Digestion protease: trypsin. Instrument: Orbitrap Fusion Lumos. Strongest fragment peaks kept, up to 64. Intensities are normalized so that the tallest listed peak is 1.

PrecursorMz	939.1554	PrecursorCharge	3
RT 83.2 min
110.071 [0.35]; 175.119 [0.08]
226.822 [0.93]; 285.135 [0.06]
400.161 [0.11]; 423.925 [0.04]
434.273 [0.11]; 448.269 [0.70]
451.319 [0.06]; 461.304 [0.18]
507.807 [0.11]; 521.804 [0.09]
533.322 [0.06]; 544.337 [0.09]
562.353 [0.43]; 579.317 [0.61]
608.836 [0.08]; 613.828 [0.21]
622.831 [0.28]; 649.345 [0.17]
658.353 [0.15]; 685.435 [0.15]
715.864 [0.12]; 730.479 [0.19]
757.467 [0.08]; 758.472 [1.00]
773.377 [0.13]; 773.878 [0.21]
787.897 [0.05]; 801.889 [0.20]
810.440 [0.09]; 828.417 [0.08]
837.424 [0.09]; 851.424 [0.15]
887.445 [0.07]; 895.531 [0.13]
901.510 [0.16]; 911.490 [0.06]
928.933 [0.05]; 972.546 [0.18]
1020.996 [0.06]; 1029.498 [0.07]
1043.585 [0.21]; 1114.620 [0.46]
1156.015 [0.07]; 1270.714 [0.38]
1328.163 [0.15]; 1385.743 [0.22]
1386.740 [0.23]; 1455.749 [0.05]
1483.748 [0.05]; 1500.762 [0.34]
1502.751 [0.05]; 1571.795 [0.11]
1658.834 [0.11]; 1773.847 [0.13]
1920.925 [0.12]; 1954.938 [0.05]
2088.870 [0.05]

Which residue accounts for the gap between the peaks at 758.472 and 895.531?
The gap amounts to 137.059; the matching residue is histidine (H) at residue mass 137.059.

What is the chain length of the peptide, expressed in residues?
It has 25 residues.

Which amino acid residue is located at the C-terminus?
Arginine (R)

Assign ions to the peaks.
mz,ion
175.119,y1 +R
685.435,y6
901.510,y8 +SE
972.546,y9 +A
1043.585,y10 +A
1114.620,y11 +A
1270.714,y13 +GV
1385.743,y14 +D
1500.762,y15 +N(deam)
1571.795,y16 +A
1658.834,y17 +S
1773.847,y18 +D
1920.925,y19 +F
1029.498,y20++ +H
461.304,b2 +(tmtpro)-GV
562.353,b3 +T
758.472,b5 +PV
895.531,b6 +H
448.269,b6++
521.804,b7++ +F
579.317,b8++ +D
622.831,b9++ +S
658.353,b10++ +A
715.864,b11++ +N(deam)
773.377,b12++ +D
801.889,b13++ +G
851.424,b14++ +V
1483.748,y15-NH3
544.337,b3-H2O
613.828,b9-H2O++
649.345,b10-H2O++
730.479,a5
285.135,internal-HF
400.161,internal-HFD
110.071,immonium H
773.878,b12++ iso1
1386.740,y14 iso1

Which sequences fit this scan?
* (tmtpro)-GVTPVHFDSAN(deam)DGVAAASEAVNLLR (99%)

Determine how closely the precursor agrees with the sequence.
Error -1.0 ppm vs. calculated m/z 939.1564.

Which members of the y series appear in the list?
y1, y6, y8, y9, y10, y11, y13, y14, y15, y16, y17, y18, y19 and y20.

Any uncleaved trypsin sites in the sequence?
Missed sites: 0.

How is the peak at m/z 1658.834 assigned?
m/z: 1658.834 | Ion: y17 | Description: the last 17 residues (SANDGVAAASEAVNLLR), charge 1+